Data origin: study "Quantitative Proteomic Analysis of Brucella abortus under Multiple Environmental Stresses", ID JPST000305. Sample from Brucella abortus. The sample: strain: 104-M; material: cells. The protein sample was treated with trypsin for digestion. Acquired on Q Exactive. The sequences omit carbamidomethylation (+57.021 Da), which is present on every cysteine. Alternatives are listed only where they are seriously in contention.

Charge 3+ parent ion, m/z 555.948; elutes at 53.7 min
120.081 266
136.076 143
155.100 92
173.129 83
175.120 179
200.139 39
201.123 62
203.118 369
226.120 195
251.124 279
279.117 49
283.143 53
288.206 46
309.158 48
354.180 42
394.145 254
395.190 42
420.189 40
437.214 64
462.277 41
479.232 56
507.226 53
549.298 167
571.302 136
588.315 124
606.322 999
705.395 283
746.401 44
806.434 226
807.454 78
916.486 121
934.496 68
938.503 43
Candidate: FMDLPQGATVGSSSLR - confident, 99%
PTMs: none | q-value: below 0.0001 | Species: Brucella abortus | Observed mass: 1664.822 Da
What each peak is: y6 at 606.32; y7 at 705.40; a2 at 251.12; imm F at 120.08; b3 at 394.15; y8 at 806.43; internal PQ at 226.12; y1 at 175.12; y5 at 549.30; y12-H2O++ at 571.30; y6-H2O at 588.32; y10-H2O at 916.49; internal TV-CO at 173.13; y10 at 934.50; internal TV at 201.12; a4 at 479.23; internal PQG at 283.14; b4 at 507.23; b2 at 279.12; y2 at 288.21; internal PQGA at 354.18